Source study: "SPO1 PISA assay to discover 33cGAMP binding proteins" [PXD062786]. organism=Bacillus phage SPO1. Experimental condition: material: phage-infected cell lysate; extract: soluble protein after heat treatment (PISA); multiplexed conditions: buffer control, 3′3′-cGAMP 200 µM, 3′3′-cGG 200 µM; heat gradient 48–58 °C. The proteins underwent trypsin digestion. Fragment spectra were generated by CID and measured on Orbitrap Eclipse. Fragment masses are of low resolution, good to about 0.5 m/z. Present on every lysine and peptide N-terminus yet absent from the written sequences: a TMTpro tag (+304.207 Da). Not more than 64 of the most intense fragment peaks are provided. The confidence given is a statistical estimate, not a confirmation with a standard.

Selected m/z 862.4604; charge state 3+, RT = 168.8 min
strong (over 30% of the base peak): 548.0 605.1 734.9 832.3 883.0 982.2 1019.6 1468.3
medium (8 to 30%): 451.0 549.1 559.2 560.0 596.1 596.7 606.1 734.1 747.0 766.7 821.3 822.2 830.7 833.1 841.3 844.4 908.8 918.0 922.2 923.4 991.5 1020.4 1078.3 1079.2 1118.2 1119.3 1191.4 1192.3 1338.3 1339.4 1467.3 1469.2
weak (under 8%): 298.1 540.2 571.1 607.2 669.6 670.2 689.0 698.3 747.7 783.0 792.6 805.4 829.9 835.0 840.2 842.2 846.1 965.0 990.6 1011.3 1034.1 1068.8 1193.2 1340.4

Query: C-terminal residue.
Lysine (K).

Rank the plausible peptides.
DVEVW[Dioxidation]IIM[Oxidation]EPVTSEGPK
Est. probability: 85%
Also possible: none

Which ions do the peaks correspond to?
{"605.1": "y3", "883.0": "b12 2+", "548.0": "y2", "1019.6": "b15 2+", "832.3": "b11 2+", "734.9": "b9 2+", "1078.3": "b6", "606.1": "y3 M+1", "560.0": "y8 2+", "1191.4": "b7", "549.1": "y2 M+1", "1118.2": "y8", "922.2": "y6", "1467.3": "b9", "1119.3": "y8 M+1", "821.3": "y5", "1192.3": "b7 M+1", "1079.2": "b6 M+1", "747.0": "b4", "1338.3": "b8", "1339.4": "b8 M+1", "596.1": "b7 2+", "451.0": "y1", "822.2": "y5 M+1", "965.0": "b5", "783.0": "b10 2+", "990.6": "b14 2+", "669.6": "b8 2+", "1034.1": "y15 2+"}